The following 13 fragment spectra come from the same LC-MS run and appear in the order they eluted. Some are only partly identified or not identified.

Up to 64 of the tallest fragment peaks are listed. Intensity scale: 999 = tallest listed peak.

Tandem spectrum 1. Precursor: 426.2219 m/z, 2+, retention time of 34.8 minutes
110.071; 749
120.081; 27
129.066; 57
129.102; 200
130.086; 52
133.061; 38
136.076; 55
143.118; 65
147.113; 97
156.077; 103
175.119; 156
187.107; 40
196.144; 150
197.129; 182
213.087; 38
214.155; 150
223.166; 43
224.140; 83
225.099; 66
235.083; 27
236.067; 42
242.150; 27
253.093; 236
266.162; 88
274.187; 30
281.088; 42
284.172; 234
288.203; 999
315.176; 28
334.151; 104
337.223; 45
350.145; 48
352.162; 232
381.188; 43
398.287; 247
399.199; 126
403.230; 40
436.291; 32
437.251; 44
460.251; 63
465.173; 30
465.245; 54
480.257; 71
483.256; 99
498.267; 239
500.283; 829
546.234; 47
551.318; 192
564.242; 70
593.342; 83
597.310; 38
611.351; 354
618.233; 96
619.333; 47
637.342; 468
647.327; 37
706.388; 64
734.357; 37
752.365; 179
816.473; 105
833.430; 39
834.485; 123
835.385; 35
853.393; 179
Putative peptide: VDHPDIR (almost certain, 99%)
Chemical formula: C36H58N12O12 | Measured neutral mass: 850.429 Da | Order not shown by the fragments: none
Annotation: y1 175.119, y2 288.203, y3 403.230, y4 500.283, y5 637.342, y6 752.365, b3 352.162, b5 564.242, y4-NH3 483.256, y5-H2O 619.333, y6-H2O 734.357, b3-H2O 334.151, b5-H2O 546.234, a2 187.107, int. PD 213.087, int. DH-CO 225.099, int. DH 253.093, int. DHP 350.145, int. DHPD 465.173, immonium H 110.071

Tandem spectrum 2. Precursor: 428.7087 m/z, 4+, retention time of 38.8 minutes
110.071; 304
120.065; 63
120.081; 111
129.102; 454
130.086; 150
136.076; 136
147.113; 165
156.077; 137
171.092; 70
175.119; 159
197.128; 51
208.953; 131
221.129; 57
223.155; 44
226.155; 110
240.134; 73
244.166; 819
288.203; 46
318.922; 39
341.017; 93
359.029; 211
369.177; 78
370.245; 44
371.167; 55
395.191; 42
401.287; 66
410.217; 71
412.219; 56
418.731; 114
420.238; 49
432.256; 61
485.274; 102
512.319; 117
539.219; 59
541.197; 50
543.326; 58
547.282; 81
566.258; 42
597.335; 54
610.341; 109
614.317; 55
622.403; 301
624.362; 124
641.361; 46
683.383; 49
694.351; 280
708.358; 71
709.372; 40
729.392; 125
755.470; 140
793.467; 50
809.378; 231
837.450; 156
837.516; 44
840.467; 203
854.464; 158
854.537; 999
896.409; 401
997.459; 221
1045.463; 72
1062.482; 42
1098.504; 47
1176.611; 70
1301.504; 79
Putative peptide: KQIDETTSDFDREK (almost certain, 99%)
Chemical formula: C71H114N20O29 | Measured neutral mass: 1710.806 Da | Order not shown by the fragments: K1-I3, R12-E13
Annotation: y1 147.113, y3 432.256, y4 547.282, y5 694.351, y6 809.378, y7 896.409, y8 997.459, y9 1098.504, b3 370.245, b4 485.274, b5 614.317, y1-H2O 129.102, y1-NH3 130.086, b2-NH3 240.134, b2-H2O++ 120.081

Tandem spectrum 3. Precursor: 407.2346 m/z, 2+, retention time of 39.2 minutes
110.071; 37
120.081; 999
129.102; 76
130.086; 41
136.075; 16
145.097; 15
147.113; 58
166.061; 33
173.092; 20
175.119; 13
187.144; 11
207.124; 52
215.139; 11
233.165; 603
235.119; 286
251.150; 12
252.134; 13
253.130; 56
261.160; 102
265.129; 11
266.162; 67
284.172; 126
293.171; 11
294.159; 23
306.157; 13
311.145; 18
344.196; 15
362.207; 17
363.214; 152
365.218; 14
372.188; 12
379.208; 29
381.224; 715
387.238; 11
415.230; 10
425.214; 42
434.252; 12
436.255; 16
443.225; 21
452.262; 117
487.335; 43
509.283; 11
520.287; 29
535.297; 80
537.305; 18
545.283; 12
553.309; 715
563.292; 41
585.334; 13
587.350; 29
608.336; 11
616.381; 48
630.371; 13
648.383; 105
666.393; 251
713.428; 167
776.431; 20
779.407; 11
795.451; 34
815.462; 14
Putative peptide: FLTAHPK (about even, 40%) / FLTHAPK (less likely, 35%)
The order of two neighbouring residues is in doubt.
Measured neutral mass: 812.455 Da
Annotation, assuming the first: y1 147.113, y3 381.224, y4 452.262, y5 553.309, y6 666.393, b2 261.160, b3 362.207, y1-H2O 129.102, y1-NH3 130.086, y3-H2O 363.214, y4-H2O 434.252, y5-H2O 535.297, y6-H2O 648.383, b3-H2O 344.196, b4-H2O 415.230, a2 233.165, int. TA-CO 145.097, int. TA 173.092, int. LT-CO 187.144, int. HP-CO 207.124, int. LT 215.139, int. HP 235.119, int. AHP 306.157, immonium H 110.071, immonium F 120.081

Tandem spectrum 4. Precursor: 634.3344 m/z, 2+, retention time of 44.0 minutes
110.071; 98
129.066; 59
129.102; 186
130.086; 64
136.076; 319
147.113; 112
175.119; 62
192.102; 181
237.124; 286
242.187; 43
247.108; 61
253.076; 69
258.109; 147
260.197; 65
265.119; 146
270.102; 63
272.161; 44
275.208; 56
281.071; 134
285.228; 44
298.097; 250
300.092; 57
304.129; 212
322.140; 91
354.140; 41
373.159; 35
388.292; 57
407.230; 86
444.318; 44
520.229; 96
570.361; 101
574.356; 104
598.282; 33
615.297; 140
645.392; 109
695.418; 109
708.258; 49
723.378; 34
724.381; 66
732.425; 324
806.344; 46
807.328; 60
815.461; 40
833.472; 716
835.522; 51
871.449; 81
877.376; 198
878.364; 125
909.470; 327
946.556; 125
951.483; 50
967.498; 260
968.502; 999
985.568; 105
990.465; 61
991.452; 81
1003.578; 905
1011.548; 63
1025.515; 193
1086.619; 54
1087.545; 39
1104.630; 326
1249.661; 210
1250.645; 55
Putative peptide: QQDESHVAILK (highly likely, 90%)
Chemical formula: C54H90N16O19 | Measured neutral mass: 1266.654 Da | Order not shown by the fragments: D3-V7, A8-I9
Annotation: y1 147.113, y2 260.197, y4 444.318, y9 1011.548, y1-H2O 129.102, y1-NH3 130.086, y2-H2O 242.187, b3-H2O 354.140, b6-NH3 708.258, b7-H2O 806.344, b7-NH3 807.328, b8-H2O 877.376, b8-NH3 878.364, b9-H2O 990.465, b9-NH3 991.452, immonium H 110.071
Looks chimeric with: YTGLTSAGELKK [z=2] - b2 265.119, y2 275.208, b3 322.140, y3 388.292, y5 574.356, y6 645.392, y7 732.425, y8 833.472, y9 946.556, y10 1003.578, y11 1104.630

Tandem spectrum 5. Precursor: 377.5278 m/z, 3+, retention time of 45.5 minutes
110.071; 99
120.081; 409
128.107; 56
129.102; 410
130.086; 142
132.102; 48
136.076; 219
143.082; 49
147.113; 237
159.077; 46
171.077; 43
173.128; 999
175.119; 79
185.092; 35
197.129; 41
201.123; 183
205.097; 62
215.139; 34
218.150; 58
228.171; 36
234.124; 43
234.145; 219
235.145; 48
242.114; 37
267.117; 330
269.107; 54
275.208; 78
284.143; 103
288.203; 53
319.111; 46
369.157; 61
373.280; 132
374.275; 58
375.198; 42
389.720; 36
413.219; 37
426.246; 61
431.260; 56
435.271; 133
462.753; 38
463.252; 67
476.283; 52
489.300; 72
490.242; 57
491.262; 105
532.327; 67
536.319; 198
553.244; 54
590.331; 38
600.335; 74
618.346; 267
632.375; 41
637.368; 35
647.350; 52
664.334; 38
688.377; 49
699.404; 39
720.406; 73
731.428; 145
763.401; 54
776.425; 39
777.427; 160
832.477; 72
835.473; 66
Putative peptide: VMHVADLM[+15.9949]AK (highly likely, 90%)
Chemical formula: C48H83N13O14S2 | Measured neutral mass: 1129.562 Da | Order not shown by the fragments: V1-H3, A5-M8
Annotation: y1 147.113, y2 218.150, y6 664.334, y7 763.401, b4++ 234.124, y1-H2O 129.102, y1-NH3 130.086, y2-NH3 201.123, y6-CH4SO 600.335, y7-CH4SO 699.404, immonium H 110.071

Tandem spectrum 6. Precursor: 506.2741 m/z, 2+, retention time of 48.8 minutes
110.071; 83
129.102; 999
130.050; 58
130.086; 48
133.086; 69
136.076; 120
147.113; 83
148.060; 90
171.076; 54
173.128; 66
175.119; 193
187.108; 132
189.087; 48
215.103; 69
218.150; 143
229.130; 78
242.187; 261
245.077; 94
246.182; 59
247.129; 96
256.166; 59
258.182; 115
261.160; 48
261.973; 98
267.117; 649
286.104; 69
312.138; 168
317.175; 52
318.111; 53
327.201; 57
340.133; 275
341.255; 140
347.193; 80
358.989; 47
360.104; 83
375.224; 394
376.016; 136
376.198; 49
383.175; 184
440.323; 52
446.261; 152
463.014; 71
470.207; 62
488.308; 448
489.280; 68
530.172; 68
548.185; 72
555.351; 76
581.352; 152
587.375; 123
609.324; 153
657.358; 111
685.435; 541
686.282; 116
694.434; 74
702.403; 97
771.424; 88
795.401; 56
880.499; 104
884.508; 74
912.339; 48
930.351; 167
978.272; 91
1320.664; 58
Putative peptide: MGELGLVHR (highly likely, 90%)
Chemical formula: C43H74N14O12S | Measured neutral mass: 1010.534 Da | Order not shown by the fragments: G2-E3, G5-H8
Annotation: y1 175.119, y5 581.352, y6 694.434, y8 880.499, b3 318.111, b5-H2O 470.207, immonium H 110.071

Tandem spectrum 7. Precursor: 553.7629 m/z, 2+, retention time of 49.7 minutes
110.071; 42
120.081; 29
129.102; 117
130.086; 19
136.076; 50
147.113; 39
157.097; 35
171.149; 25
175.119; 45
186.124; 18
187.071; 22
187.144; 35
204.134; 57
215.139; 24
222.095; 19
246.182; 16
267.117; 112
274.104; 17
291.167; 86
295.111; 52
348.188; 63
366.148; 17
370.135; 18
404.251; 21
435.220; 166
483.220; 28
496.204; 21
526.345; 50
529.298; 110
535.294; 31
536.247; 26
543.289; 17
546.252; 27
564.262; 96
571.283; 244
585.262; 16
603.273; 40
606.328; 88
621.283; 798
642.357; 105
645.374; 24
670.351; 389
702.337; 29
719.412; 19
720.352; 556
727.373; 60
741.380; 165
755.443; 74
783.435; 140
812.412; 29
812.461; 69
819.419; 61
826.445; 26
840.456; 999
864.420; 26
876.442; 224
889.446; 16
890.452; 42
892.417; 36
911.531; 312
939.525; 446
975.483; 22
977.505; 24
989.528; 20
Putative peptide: MYAPDPADVK (highly likely, 90%)
Chemical formula: C49H75N11O16S | Measured neutral mass: 1105.511 Da | Order not shown by the fragments: P4-D5, P6-D8
Annotation: y1 147.113, y2 246.182, y5 529.298, y7 741.380, y8 812.412, y9 975.483, b2 295.111, b3 366.148, y1-H2O 129.102, y1-NH3 130.086, a2 267.117, immonium Y 136.076
Looks chimeric with: EGSNLAMISGK [z=2] - b2 187.071, y2 204.134, b3 274.104, y3 291.167, y4 404.251, y5 535.294, y6 606.328, y7 719.412, y10 977.505

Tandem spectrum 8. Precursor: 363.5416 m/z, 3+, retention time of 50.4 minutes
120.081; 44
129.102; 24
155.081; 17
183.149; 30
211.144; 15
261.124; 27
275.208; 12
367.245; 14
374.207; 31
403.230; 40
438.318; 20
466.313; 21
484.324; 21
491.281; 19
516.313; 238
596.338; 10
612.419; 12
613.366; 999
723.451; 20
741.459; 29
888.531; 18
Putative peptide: EAFELRPVK (highly likely, 90%)
Chemical formula: C50H81N13O14 | Measured neutral mass: 1087.603 Da | Order not shown by the fragments: E1-A2, L5-K9
Annotation: y5 612.419, y6 741.459, y7 888.531, y1-H2O 129.102, y6-H2O 723.451, immonium F 120.081

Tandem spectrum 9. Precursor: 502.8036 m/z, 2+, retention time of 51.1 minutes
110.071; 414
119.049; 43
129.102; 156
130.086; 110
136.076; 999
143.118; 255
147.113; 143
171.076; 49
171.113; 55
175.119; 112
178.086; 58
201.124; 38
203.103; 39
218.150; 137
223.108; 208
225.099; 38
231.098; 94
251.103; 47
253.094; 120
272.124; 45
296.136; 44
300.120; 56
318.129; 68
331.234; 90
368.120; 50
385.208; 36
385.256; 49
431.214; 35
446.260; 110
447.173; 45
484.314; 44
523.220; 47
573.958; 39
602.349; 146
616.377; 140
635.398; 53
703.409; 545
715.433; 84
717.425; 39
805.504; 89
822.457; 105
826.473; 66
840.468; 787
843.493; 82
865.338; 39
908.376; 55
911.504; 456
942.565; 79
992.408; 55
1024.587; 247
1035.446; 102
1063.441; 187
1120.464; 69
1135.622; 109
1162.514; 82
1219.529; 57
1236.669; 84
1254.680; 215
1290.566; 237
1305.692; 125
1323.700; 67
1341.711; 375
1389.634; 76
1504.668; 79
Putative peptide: AQGIHIPIR (highly likely, 90%)
Chemical formula: C45H77N15O11 | Measured neutral mass: 1003.593 Da | Order not shown by the fragments: A1-Q2, G3-I4, H5-I6, P7-I8
Annotation: y1 175.119, y3 385.256, y5 635.398, y7 805.504, b6-H2O 602.349, immonium H 110.071
Looks chimeric with: AVDHDTEGTHVQIGVDLAK [z=4] - y1 147.113, b2 171.113, y2 218.150, y3 331.234, y4 446.260, y7 715.433, y8 843.493, y9 942.565, b10 1063.441, b11 1162.514, b12 1290.566

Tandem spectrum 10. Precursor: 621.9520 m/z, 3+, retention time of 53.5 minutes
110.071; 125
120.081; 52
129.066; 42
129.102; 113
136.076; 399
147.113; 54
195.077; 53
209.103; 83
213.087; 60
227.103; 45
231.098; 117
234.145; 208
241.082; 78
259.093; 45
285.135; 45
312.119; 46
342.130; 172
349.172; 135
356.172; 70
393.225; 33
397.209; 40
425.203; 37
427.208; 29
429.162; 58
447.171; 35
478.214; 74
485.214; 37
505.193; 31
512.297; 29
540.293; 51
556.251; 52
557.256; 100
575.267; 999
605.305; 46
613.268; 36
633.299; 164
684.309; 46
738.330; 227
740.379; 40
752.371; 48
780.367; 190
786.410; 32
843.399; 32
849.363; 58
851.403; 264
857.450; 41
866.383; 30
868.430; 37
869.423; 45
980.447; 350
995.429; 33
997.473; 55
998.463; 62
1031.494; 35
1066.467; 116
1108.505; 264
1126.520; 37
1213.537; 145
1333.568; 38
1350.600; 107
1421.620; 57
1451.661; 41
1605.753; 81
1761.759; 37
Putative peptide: EEALAHFAEQYPEDSK (almost certain, 99%)
Chemical formula: C82H118N20O30 | Measured neutral mass: 1862.834 Da | Order not shown by the fragments: A3-L4
Annotation: y1 147.113, y2 234.145, y3 349.172, y4 478.214, y5 575.267, y6 738.330, y7 866.383, y8 995.429, y9 1066.467, y10 1213.537, y11 1350.600, y12 1421.620, y14 1605.753, b2 259.093, b8 869.423, b9 998.463, b10 1126.520, y1-H2O 129.102, y5-H2O 557.256, y7-NH3 849.363, y11-NH3 1333.568, b2-H2O 241.082, b3-H2O 312.119, b4-H2O 425.203, b6-H2O 633.299, b7-H2O 780.367, b8-H2O 851.403, b9-H2O 980.447, b10-H2O 1108.505, a2 231.098, int. AH 209.103, int. PE 227.103, int. HF 285.135, int. PED 342.130, int. AHF 356.172, int. ALAH 393.225, int. AHFA 427.208, int. PEDS 429.162, int. HFAE 485.214, int. YPED 505.193, immonium H 110.071, immonium F 120.081, immonium Y 136.076

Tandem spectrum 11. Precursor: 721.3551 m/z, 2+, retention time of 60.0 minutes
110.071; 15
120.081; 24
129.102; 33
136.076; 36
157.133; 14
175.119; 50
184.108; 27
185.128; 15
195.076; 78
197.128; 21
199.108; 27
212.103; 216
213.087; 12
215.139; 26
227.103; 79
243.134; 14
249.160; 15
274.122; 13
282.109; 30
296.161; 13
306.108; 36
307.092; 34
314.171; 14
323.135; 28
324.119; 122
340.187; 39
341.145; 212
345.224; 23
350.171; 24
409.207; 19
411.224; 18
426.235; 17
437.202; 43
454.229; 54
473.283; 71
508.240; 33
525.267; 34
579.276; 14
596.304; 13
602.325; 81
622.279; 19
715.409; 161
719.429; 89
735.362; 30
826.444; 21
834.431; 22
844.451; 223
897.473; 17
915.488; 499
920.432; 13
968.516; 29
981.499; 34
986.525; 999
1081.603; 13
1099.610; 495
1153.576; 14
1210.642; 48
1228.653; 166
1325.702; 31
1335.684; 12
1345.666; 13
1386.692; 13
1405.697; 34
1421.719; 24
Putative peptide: VDVM[+15.9949]FVISDSSAR (highly likely, 90%)
Chemical formula: C61H100N16O22S | Measured neutral mass: 1440.696 Da | Order not shown by the fragments: V1-V3, S8-A12
Annotation: y1 175.119, y6 622.279, y7 735.362, y8 834.431, y9 981.499, b3 314.171, y8-NH3++ 409.207, b3-H2O 296.161, immonium F 120.081
Looks chimeric with: NPEIAAEIEQGIR [z=2] - b2 212.103, b3 341.145, y3 345.224, b4 454.229, y4 473.283, b5 525.267, b6 596.304, y5 602.325, y6 715.409, y7 844.451, y8 915.488, y9 986.525, y10 1099.610, y11 1228.653, y12 1325.702

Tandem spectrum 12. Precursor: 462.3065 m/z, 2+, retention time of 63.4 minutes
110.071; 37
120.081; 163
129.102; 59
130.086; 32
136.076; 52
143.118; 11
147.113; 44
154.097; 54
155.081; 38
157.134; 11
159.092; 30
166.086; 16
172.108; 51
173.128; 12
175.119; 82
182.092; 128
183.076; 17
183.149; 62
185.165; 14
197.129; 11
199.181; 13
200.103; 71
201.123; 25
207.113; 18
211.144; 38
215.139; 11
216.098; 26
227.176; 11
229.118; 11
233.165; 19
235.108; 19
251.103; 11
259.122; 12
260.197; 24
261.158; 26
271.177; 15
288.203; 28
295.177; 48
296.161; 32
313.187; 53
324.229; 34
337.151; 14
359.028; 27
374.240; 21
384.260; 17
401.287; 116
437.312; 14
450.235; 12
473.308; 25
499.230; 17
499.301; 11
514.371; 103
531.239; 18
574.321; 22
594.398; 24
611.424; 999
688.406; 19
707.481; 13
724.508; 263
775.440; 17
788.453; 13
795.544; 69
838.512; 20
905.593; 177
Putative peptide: QALPILLR (almost certain, 99%)
Chemical formula: C43H78N12O10 | Measured neutral mass: 922.598 Da | Order not shown by the fragments: none
Annotation: y1 175.119, y2 288.203, y3 401.287, y4 514.371, y5 611.424, y6 724.508, y7 795.544, b2 200.103, b3 313.187, y2-NH3 271.177, y3-NH3 384.260, y5-NH3 594.398, y6-NH3 707.481, b2-H2O 182.092, b2-NH3 183.076, b3-H2O 295.177, b3-NH3 296.161, a2 172.108, int. LP-CO 183.149, int. IL-CO 199.181, int. LP 211.144, int. IL 227.176, int. LPI 324.229, int. LPIL 437.312

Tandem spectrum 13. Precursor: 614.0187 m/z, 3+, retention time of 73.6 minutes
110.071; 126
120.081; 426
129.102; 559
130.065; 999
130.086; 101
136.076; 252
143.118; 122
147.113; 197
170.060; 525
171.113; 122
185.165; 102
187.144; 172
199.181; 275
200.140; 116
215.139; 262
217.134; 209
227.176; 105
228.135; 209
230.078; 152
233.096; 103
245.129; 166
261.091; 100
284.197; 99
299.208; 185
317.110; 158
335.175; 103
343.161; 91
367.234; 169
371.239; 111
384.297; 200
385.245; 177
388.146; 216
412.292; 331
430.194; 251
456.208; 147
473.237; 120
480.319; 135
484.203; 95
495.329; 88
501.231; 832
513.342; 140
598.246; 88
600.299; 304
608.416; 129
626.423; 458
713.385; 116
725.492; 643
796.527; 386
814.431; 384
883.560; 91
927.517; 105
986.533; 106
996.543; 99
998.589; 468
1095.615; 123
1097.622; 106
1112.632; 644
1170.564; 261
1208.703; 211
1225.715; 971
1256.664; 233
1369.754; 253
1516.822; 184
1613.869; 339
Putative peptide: ILPFLNGVEHFEILAK (highly likely, 90%)
Chemical formula: C89H138N20O22 | Measured neutral mass: 1839.034 Da | Order not shown by the fragments: N6-V8, E9-A15
Annotation: y1 147.113, y8 986.533, y11 1256.664, y12 1369.754, y13 1516.822, y14 1613.869, b2 227.176, y1-H2O 129.102, y1-NH3 130.086, y2-H2O 200.140, a2 199.181, immonium H 110.071, immonium F 120.081

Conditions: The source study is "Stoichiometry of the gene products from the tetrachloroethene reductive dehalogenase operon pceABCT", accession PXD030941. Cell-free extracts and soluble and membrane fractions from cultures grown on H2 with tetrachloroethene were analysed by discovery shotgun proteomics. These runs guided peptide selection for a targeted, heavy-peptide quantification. enzyme=trypsin. Instrument used: Orbitrap Exploris 480.